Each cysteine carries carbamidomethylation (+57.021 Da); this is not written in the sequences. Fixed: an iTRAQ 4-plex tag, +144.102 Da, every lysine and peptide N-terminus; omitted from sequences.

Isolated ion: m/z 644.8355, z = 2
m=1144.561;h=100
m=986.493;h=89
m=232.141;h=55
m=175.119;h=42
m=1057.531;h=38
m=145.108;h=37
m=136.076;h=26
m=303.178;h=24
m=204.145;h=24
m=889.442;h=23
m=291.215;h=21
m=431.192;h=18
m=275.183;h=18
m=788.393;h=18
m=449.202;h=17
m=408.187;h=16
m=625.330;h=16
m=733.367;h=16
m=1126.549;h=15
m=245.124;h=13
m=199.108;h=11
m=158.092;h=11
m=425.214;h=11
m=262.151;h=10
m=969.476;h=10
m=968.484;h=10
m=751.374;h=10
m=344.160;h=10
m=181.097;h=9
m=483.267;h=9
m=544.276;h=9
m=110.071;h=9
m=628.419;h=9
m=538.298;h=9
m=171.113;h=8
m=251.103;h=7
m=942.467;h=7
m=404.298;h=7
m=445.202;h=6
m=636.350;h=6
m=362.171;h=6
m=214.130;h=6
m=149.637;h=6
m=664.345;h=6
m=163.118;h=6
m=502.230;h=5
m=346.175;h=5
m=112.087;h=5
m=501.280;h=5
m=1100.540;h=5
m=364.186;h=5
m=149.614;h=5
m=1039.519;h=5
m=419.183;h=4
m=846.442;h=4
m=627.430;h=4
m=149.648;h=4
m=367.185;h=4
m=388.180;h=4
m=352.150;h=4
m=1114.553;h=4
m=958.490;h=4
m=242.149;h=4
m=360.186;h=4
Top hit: SAPTYSIYSR [very high, 99%]
Modified residues: only the fixed ones
Elemental formula: C55[13C]3H89N14[15N]O18
Monoisotopic mass: 1287.6581 Da
Share of listed intensity explained: 71%
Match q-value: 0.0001
Protein: Ciliary microtubule associated protein 1B (Cimap1b, Q5M8M2)
Position in protein: 159-168
Species: Mus musculus
Measured neutral mass: 1287.656 Da
Residues the ladder does not order: none
Peaks accounted for:
m=1144.561;h=100 (?)
m=986.493;h=89 (y8)
m=232.141;h=55 (b1)
m=175.119;h=42 (y1)
m=1057.531;h=38 (y9)
m=145.108;h=37 (intact tag)
m=136.076;h=26 (imm(Y))
m=303.178;h=24 (b2)
m=204.145;h=24 (a1)
m=889.442;h=23 (y7)
m=291.215;h=21 (?)
m=431.192;h=18 (?)
m=275.183;h=18 (a2)
m=788.393;h=18 (y6)
m=449.202;h=17 (internal-PTYS)
m=408.187;h=16 (y3-17)
m=625.330;h=16 (y5)
m=733.367;h=16 (b6-18)
m=1126.549;h=15 (?)
m=245.124;h=13 (y2-17)
m=199.108;h=11 (internal-PT)
m=158.092;h=11 (y1-17)
m=425.214;h=11 (y3)
m=262.151;h=10 (y2)
m=969.476;h=10 (y8-17)
m=968.484;h=10 (y8-18)
m=751.374;h=10 (b6)
m=344.160;h=10 (internal-PTY-18)
m=181.097;h=9 (internal-PT-18)
m=483.267;h=9 (b4-18)
m=544.276;h=9 (?)
m=110.071;h=9 (?)
m=628.419;h=9 (?)
m=538.298;h=9 (y4)
m=171.113;h=8 (internal-PT-28)
m=251.103;h=7 (internal-YS)
m=942.467;h=7 (?)
m=404.298;h=7 (?)
m=445.202;h=6 (?)
m=636.350;h=6 (a5)
m=362.171;h=6 (internal-PTY)
m=214.130;h=6 (?)
m=149.637;h=6 (?)
m=664.345;h=6 (b5)
m=163.118;h=6 (?)
m=502.230;h=5 (?)
m=346.175;h=5 (internal-YSI-18)
m=112.087;h=5 (imm(R-17))
m=501.280;h=5 (b4)
m=1100.540;h=5 (?)
m=364.186;h=5 (internal-YSI)
m=149.614;h=5 (?)
m=1039.519;h=5 (y9-18)
m=419.183;h=4 (?)
m=846.442;h=4 (b7-18)
m=627.430;h=4 (?)
m=149.648;h=4 (?)
m=367.185;h=4 (?)
m=388.180;h=4 (?)
m=352.150;h=4 (internal-TYS)
m=1114.553;h=4 (b9)
m=958.490;h=4 (?)
m=242.149;h=4 (?)
m=360.186;h=4 (?)

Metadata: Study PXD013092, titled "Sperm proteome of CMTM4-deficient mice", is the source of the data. In terms of species, the sample is from Mus musculus. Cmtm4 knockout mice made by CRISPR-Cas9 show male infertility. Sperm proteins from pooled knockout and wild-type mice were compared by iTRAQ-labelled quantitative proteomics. Experimental condition: material: sperm; itraq mix: Cmtm4 knockout and wild type. The peptides come from proteins digested with trypsin. Measured on Q Exactive.